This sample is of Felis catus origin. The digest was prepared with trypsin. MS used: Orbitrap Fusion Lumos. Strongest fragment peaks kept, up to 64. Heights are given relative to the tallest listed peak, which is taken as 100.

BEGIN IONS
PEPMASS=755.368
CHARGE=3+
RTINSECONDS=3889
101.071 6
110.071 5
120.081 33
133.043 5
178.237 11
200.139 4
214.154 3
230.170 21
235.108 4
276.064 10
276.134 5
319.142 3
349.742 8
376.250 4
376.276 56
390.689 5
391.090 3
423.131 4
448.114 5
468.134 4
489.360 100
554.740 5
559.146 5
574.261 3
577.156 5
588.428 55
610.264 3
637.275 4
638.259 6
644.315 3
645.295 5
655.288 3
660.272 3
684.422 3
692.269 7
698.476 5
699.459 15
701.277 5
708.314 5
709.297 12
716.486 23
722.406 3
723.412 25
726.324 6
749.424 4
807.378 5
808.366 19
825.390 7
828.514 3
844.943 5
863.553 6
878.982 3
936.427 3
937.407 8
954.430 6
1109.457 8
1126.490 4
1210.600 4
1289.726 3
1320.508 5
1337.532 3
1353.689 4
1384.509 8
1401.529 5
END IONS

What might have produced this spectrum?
{"QLM[Oxidation]EHAVEGDC[Carbamidomethyl]DFQVLK[TMT6plex]": "99%"}

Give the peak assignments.
y2 489.360
y1 376.276
y3 588.428
immonium F 120.081
y4 716.486
tag ion 230.170
b7-NH3 808.366
y4-NH3 699.459
b6-NH3 709.297
int DC[Carbamidomethyl] 276.064
b12-NH3 1384.509
b8-NH3 937.407
b10-NH3 1109.457
b12-H2O^2+ 692.269
b7 825.390
y5 863.553
b8 954.430
b6 726.324
b5-NH3 638.259
a1 101.071
b10-H2O^2+ 554.740
b12^2+ 701.277
b7-H2O 807.378
b12 1401.529
immonium C(cam) 133.043
int GDC[Carbamidomethyl]D 448.114
b6-H2O 708.314
immonium H 110.071
y4-H2O 698.476
int FQ 276.134
int C[Carbamidomethyl]DF 423.131
b10 1126.490
b5-H2O 637.275
b5 655.288
b5-H2O^2+ 319.142
b8-H2O 936.427
a2 214.154
int DC[Carbamidomethyl]D 391.090